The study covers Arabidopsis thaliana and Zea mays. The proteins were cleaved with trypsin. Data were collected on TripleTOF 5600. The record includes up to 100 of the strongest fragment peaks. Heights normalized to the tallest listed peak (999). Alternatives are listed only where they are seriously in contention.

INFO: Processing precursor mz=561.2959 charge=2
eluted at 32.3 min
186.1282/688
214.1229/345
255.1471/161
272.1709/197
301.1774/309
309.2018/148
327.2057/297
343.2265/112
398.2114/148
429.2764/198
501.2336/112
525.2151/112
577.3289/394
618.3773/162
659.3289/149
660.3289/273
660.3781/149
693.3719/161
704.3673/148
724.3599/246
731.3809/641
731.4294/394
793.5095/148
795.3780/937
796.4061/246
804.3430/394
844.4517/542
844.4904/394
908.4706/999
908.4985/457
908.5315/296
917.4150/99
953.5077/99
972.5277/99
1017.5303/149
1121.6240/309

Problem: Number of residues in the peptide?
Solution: Number of residues: 10.

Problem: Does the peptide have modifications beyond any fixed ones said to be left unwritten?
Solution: Yes, it has oxidation on M5.

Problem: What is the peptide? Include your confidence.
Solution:
- NVLAM[Oxidation]SFAPR: 99%

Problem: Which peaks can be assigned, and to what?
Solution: y2 = 272.1709, y5 = 577.3289, y6 = 724.3599, y7 = 795.3780, y7^2 = 398.2114, y8 = 908.4706, b2 = 214.1229, b3 = 327.2057, y2-NH3 = 255.1471, y7-CH4SO = 731.3809, b3-H2O = 309.2018, a2 = 186.1282

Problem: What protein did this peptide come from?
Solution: Methyltransferase (Zm00014a_040052, A0A8J8YQ95, Zea mays), residues 227 to 236 (not unique: other genes encoding it, 2).

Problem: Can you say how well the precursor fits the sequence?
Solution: The error is +6.5 ppm, given a calculated m/z of 561.2922.

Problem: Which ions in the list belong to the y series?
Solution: y2, y5, y6, y7 and y8.

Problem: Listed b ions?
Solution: b2 and b3.